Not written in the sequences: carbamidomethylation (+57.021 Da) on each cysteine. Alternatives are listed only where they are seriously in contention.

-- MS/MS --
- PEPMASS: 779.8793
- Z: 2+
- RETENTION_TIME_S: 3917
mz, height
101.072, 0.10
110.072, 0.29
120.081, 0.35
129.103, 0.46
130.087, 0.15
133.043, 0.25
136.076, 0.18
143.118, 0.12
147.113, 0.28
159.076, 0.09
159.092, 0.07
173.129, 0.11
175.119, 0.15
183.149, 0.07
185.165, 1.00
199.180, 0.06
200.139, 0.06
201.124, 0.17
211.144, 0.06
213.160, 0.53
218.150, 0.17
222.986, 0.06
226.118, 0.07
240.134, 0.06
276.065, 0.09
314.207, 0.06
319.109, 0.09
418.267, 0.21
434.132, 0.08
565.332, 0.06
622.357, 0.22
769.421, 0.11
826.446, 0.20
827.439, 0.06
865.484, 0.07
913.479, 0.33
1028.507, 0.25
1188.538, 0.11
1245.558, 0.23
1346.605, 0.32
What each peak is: 147.113 = y1 +K; 218.150 = y2 +A; 418.267 = y4 +SL; 565.332 = y5 +F; 622.357 = y6 +G; 769.421 = y7 +F; 826.446 = y8 +G; 913.479 = y9 +S; 1028.507 = y10 +D; 1188.538 = y11 +C; 1245.558 = y12 +G; 1346.605 = y13 +T; 213.160 = b2 +LV; 314.207 = b3 +T; 129.103 = y1-H2O; 130.087 = y1-NH3; 200.139 = y2-H2O; 201.124 = y2-NH3; 185.165 = a2; 159.076 = internal-TG; 276.065 = internal-CD; 319.109 = internal-TGC; 434.132 = internal-TGCD; 120.081 = immonium F; 133.043 = immonium C(cam)
Matches: {"LVTGCDSGFGFSLAK": 0.99}
Formula: C69H107N17O22S; Calculated monoisotopic mass: 1557.7497 Da; Precursor error: -3.6 ppm; Protein: D-beta-hydroxybutyrate dehydrogenase, mitochondrial (BDH1, Q02338); Species: Homo sapiens; Precursor neutral mass: 1557.744 Da

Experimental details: The sample was prepared from Homo sapiens. Fragmented by HCD.